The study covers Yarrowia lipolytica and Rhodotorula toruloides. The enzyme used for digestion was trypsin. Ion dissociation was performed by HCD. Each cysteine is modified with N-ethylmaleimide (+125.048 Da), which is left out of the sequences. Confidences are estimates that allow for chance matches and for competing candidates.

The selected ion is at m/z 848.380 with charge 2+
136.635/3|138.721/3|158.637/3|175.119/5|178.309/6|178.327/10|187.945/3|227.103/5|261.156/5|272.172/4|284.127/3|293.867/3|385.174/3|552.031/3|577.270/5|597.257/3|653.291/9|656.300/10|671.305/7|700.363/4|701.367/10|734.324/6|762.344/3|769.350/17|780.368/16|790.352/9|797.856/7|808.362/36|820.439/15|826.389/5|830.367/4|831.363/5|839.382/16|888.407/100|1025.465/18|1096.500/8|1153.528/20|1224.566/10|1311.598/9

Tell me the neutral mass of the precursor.
Taking the proton mass 1.00728 off the m/z and then multiplying by 2 gives 1694.745 Da.

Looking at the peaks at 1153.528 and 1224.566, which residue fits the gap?
Observed difference: 71.038. Matching residue: alanine (A). Residue mass: 71.037.

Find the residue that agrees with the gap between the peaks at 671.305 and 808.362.
With a residue mass of 137.059, histidine (H) matches the gap of 137.057.

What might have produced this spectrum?
1) TGPESAGAHPGPACYR (confidence 99%)

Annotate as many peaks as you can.
y7 = 888.407, b9 = 808.362, y10 = 1153.528, y8 = 1025.465, y14^2 = 769.350, precursor-H2O^2 = 839.382, a9 = 780.368, y12^2 = 656.300, y11 = 1224.566, y12 = 1311.598, b9-H2O = 790.352, b8-H2O = 653.291, y9 = 1096.500, y15^2 = 797.856, b8 = 671.305, y5 = 734.324, y10^2 = 577.270, y1 = 175.119, PE internal = 227.103, b4 = 385.174, GPE internal = 284.127